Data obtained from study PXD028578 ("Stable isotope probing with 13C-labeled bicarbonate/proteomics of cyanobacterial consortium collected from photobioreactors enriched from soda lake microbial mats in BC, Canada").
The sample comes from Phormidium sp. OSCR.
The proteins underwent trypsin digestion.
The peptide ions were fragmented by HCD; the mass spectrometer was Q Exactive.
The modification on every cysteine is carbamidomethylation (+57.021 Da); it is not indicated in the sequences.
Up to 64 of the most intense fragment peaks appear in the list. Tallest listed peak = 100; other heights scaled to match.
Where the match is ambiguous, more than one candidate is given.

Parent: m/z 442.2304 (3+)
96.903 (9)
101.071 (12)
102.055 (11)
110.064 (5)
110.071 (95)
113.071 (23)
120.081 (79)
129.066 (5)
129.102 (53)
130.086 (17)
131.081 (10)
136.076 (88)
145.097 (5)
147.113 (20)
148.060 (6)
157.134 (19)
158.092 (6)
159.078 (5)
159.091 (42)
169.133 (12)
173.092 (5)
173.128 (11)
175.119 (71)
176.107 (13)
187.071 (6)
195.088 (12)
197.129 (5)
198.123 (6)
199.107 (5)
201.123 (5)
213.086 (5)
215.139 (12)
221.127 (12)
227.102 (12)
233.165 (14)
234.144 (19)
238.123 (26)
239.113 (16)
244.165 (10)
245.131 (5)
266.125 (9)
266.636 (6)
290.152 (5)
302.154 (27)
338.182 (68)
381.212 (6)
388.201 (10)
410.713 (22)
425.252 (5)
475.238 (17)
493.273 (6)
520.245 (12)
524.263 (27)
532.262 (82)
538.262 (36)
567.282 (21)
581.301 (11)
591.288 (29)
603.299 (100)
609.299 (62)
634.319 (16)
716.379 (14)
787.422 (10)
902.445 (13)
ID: HTALDALAGHYR - confident, 99%
Modifications: none
Formula: C58H89N19O17
Monoisotopic mass: 1323.6684 Da
Neutral mass: 1323.669 Da
Residues whose order the peaks leave open: H1-T2, A3-L4
Labelled peaks: int(AG-CO) at 101.071, Imm-H at 110.071, int(AG) at 129.066, Imm-Y at 136.076, int(TA-CO) at 145.097, y(1)-NH3+ at 158.092, int(DA-CO) at 159.078, int(TA) at 173.092, y(1)+ at 175.119, int(DA) at 187.071, int(GH) at 195.088, y(3)++ at 238.123, b(2)+ at 239.113, int(AGH) at 266.125, y(4)++ at 266.636, y(5)++ at 302.154, y(2)+ at 338.182, y(3)+ at 475.238, b(5)-H2O+ at 520.245, y(4)+ at 532.262, b(5)+ at 538.262, a(6)+ at 581.301, b(6)-H2O+ at 591.288, y(5)+ at 603.299, b(6)+ at 609.299, y(6)+ at 716.379, y(7)+ at 787.422, y(8)+ at 902.445